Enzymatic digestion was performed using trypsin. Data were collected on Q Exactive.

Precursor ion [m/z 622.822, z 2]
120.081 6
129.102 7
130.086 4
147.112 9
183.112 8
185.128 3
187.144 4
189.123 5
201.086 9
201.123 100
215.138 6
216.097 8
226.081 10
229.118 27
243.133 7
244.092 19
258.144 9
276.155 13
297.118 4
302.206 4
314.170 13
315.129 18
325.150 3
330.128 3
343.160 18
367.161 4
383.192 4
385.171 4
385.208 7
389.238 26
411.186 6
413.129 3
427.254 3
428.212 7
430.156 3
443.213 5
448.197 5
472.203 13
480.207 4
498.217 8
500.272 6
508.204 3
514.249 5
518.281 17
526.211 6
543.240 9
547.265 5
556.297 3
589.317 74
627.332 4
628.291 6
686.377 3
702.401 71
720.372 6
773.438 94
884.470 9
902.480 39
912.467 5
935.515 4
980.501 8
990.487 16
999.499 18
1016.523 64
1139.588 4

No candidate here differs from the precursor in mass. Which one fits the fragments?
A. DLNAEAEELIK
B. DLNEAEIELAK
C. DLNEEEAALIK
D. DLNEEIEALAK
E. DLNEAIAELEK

It is E, DLNEAIAELEK.

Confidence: 99%
Marked peaks:
a2: 201.123
y7: 773.438
y5: 589.317
y6: 702.401
y9: 1016.523
y8: 902.480
b2: 229.118
y3: 389.238
internal NE: 244.092
y9-NH3: 999.499
internal NEA: 315.129
b3: 343.160
y4: 518.281
internal EAI: 314.170
b4: 472.203
y2: 276.155
internal NE-H2O: 226.081
y1: 147.112
y8-H2O: 884.470
internal EA: 201.086
b5: 543.240
y2-H2O: 258.144
internal NE-CO: 216.097
y1-H2O: 129.102
internal EAIA: 385.208
internal EL: 243.133
internal LNEA: 428.212
b5-NH3: 526.211
y4-H2O: 500.272
internal EL-CO: 215.138
internal AELE: 443.213
internal NEA-H2O: 297.118
y1-NH3: 130.086
internal IAEL: 427.254
internal AI: 185.128
b3-H2O: 325.150
y10-H2O 2+: 556.297